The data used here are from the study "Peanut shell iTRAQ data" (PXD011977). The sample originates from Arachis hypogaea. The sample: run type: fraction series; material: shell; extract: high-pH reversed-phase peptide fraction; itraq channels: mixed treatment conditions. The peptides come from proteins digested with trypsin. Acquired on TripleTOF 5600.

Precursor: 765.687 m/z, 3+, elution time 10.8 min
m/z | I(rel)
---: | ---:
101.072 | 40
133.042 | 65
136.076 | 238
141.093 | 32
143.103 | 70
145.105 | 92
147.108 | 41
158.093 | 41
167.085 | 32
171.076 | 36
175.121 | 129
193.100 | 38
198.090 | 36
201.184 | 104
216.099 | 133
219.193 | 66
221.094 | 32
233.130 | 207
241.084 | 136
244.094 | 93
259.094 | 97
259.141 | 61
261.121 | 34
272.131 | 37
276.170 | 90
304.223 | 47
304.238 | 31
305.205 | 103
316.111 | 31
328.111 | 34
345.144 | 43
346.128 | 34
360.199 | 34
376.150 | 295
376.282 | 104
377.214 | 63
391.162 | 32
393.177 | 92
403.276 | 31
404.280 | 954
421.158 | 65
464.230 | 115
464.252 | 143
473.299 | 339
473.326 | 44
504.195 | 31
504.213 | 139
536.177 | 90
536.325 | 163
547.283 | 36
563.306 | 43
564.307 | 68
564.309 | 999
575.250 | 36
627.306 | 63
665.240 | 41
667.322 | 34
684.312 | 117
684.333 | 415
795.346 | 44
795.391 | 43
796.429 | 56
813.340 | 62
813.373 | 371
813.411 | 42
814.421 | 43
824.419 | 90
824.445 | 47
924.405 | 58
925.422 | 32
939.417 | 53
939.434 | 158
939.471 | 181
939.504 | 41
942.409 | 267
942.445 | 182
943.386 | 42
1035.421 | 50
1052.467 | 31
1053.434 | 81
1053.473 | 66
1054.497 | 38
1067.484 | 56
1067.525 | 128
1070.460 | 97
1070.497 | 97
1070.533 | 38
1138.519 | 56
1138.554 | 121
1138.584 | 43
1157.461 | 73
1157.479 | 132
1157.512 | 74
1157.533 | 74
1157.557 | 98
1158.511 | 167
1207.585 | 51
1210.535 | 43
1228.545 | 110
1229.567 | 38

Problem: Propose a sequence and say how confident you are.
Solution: [+304.2054]-VC[+57.0215]PYDQASQEEGYSTTR, probability 99%

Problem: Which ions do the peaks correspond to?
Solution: 564.309 [b2], 404.280 [b1], 684.333 [y6], 813.373 [y7], 376.150 [int(PYD)], 942.409 [y8], 136.076 [immonium Y], 939.471 [b5], 536.325 [a2], 464.252 [y4], 241.084 [int(EE-H2O)], 216.099 [int(SQ)], 175.121 [y1], 1067.525 [b6], 1138.554 [b7], 1228.545 [y11], 376.282 [a1], 259.094 [int(EE)], 1070.460 [y9], 244.094 [int(DQ)], 824.419 [b4], 276.170 [y2], 1053.434 [y9-NH3], 1157.512 [y10], 421.158 [int(C[+57.0215]PY)], 133.042 [immonium C(cam)], 377.214 [y3], 627.306 [y5], 259.141 [y2-NH3], 924.405 [y8-H2O], 796.429 [a4], 1207.585 [b8-H2O], 1210.535 [y11-H2O], 158.093 [y1-NH3], 101.072 [immonium Q], 575.250 [int(PYDQA)], 221.094 [int(GY)], 1052.467 [y9-H2O]

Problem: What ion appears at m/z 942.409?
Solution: m/z 942.409 is due to y8, that is, the last 8 residues (EEGYSTTR), charge 1+.

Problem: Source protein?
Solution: Glucosidase 2 subunit beta (Ahy_A04g020317, A0A445DHF7), residues 515 to 531 (shared; other genes: 1).